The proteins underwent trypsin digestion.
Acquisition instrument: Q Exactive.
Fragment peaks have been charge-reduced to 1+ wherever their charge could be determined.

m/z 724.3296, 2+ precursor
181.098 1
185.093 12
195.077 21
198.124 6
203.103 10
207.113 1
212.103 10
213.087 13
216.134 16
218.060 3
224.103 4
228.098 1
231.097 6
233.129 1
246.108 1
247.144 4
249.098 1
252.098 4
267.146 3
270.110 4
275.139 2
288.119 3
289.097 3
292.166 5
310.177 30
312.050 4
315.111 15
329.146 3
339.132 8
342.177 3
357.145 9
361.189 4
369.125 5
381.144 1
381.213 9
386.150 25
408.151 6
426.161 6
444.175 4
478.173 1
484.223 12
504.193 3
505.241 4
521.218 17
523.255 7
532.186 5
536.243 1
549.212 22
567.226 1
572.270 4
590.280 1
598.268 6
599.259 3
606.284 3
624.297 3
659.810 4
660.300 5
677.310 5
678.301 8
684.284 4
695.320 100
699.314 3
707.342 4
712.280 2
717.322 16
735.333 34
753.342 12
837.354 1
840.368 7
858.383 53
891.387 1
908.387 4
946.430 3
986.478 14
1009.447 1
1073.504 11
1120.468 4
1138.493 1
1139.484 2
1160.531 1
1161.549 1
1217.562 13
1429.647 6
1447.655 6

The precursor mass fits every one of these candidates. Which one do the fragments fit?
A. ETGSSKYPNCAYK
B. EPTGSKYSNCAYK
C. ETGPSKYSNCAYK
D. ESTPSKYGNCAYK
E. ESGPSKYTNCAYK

A; ETGSSKYPNCAYK.

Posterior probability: 99%
What each peak is: {"y2": 310.177, "y3": 381.213, "y4": 484.223, "y5": 598.268, "y6": 695.320, "y7": 858.383, "y8": 986.478, "y9": 1073.504, "y11": 1217.562, "y12^2": 659.810, "b2": 231.097, "b3": 288.119, "b6": 590.280, "b7": 753.342, "b11": 1138.493, "y2-H2O": 292.166, "b2-H2O": 213.087, "b3-H2O": 270.110, "b5-H2O": 444.175, "b6-H2O": 572.270, "b7-H2O": 735.333, "b9-H2O": 946.430, "b11-H2O": 1120.468, "a2": 203.103, "parent": 1447.655, "int. SK-H2O": 198.124, "int. PN": 212.103, "int. SK": 216.134, "int. NC": 218.060, "int. TGS-H2O": 228.098, "int. TGS": 246.108, "int. NCA": 289.097, "int. PNC": 315.111, "int. PNCA": 386.150, "int. YPNC": 478.173, "int. PNCAY": 549.212}